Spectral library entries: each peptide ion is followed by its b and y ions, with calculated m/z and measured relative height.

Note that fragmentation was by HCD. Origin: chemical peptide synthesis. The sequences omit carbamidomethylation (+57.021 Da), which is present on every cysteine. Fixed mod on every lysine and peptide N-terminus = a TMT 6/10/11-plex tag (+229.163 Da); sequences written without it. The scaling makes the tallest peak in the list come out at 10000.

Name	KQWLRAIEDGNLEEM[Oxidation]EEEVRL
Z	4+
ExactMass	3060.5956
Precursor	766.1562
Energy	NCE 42
# M/Z	Abund	Ion
1006.57	500	b13^2+
885.51	10000	b11^2+
828.49	3201	b10^2+
799.97	7402	b9^2+
774.40	3101	y6
742.46	1300	b8^2+
677.94	600	b7^2+
645.36	3301	y5
628.37	900	b12^3+
621.40	1200	b6^2+
590.67	3799	b11^3+
587.43	1700	b1
585.88	2100	b5^2+
552.66	1500	b10^3+
533.65	4500	b9^3+
516.31	2400	y4
507.83	1000	b4^2+
495.31	700	b8^3+
451.29	1200	b3^2+
390.92	700	b5^3+
387.27	5298	y3
358.25	900	b2^2+
294.22	800	b1^2+
288.20	2100	y2
132.10	600	y1

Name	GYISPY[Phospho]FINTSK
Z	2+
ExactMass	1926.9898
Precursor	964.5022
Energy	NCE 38
# M/Z	Abund	Ion
1478.75	200	y10
1365.67	1300	y9
1364.65	200	b9
1278.63	2000	y8
1250.61	300	b8
1137.52	600	b7
990.45	500	b6
938.55	1100	y6
791.48	1300	y5
678.40	3601	y4
650.37	7700	b4
639.82	300	y8^2+
564.36	3601	y3
563.34	7202	b3
463.31	3000	y2
450.26	10000	b2
376.28	3501	y1
287.19	3501	b1

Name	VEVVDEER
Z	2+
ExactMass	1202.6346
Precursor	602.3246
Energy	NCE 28
# M/Z	Abund	Ion
1029.53	1600	b7
900.49	4500	b6
875.41	1400	y7
771.45	6899	b5
746.37	1000	y6
656.42	1700	b4
647.30	400	y5
557.35	1899	b3
548.23	400	y4
458.28	2000	b2
433.20	7500	y3
329.24	2100	b1
304.16	10000	y2
175.12	4500	y1

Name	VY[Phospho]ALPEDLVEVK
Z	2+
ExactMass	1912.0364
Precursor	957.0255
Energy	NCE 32
# M/Z	Abund	Ion
1584.81	600	y11
1537.78	900	b11
1438.71	1200	b10
1341.78	700	y10
1309.66	1000	b9
1270.75	900	y9
1210.60	700	b8
1157.66	7402	y8
1097.51	3101	b7
1060.61	200	y7
982.48	900	b6
931.57	1100	y6
853.44	100	b5
816.54	3401	y5
756.39	10000	b4
703.46	1300	y4
643.31	3899	b3
604.39	3401	y3
579.33	200	y8^2+
572.27	1700	b2
475.34	3999	y2
376.28	6299	y1
329.24	3101	b1

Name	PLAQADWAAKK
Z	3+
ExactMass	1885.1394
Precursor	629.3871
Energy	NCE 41
# M/Z	Abund	Ion
1375.81	400	y8
1247.75	700	y7
1176.71	700	y6
1153.62	500	b9
1082.58	1100	b8
1061.69	1400	y5
1011.55	1200	b7
875.61	2100	y4
825.47	8398	b6
804.57	2900	y3
780.47	600	y10^2+
755.94	500	b10^2+
733.53	2100	y2
723.93	2200	y9^2+
710.44	1700	b5
688.41	600	y8^2+
639.40	4399	b4
624.38	1801	y7^2+
588.86	1000	y6^2+
531.35	10000	y5^2+
511.34	6401	b3
440.31	7300	b2
438.31	1801	y4^2+
402.79	1700	y3^2+
376.28	7598	y1
367.27	800	y2^2+
327.22	800	b1